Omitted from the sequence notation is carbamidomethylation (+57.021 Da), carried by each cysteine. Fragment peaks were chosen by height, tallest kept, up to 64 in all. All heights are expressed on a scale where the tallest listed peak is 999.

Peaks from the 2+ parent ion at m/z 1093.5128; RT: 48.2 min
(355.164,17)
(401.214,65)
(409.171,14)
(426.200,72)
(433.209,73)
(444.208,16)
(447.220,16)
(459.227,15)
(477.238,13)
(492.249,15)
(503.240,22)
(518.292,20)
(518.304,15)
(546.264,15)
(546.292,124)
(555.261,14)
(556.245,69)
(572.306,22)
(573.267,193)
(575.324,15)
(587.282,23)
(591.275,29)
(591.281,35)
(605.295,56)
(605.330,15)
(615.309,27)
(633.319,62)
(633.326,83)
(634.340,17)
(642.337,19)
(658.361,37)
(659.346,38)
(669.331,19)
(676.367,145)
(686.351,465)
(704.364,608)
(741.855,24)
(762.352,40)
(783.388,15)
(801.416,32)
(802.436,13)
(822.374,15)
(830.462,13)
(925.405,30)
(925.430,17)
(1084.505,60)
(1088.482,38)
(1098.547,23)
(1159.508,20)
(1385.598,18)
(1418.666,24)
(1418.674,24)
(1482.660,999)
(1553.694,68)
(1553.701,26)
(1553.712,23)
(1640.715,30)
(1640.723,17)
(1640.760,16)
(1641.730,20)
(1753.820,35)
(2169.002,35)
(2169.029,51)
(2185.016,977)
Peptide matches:
1) GVEFLSAPPEAYYDM[Oxidation]VPER (prob. 0.99)
Modified residues: oxidation on M15; Calculated monoisotopic mass: 2185.0038 Da; Precursor mass error: +3.3 ppm; Backbone bonds with an ion: 10 of 18; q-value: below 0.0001; Source protein: 4-hydroxyphenylpyruvate dioxygenase (hppD, A0A3M7THX7); Residues: 283-301; Precursor neutral mass: 2185.011 Da; Stretches of unproven order: G1-F4, P9-E10, D14-V16, P17-R19
Ion assignments: 401.21 = y_3, 762.35 = y_6, 925.41 = y_7, 1088.48 = y_8, 1159.51 = y_9, 1385.60 = y_11, 1482.66 = y_12, 1553.69 = y_13, 1640.72 = y_14, 1753.82 = y_15, 433.21 = b_4, 546.29 = b_5, 633.33 = b_6, 704.36 = b_7, 801.42 = b_8, 1098.55 = b_11, 1418.67 = y_12-64, 615.31 = b_6-18, 686.35 = b_7-18, 605.33 = a_6, 676.37 = a_7, 1084.51 = precursor-18^2, 477.24 = internal EFLS, 1641.73 = y_14 isotope

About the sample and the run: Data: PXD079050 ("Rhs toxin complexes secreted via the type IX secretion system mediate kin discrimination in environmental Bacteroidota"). This sample is of Chryseobacterium nematophagum origin. Conditions of this sample: material: culture supernatant (secreted proteins); time: overnight culture; extract: TCA precipitation. The protease used was trypsin. Spectra were acquired on timsTOF HT.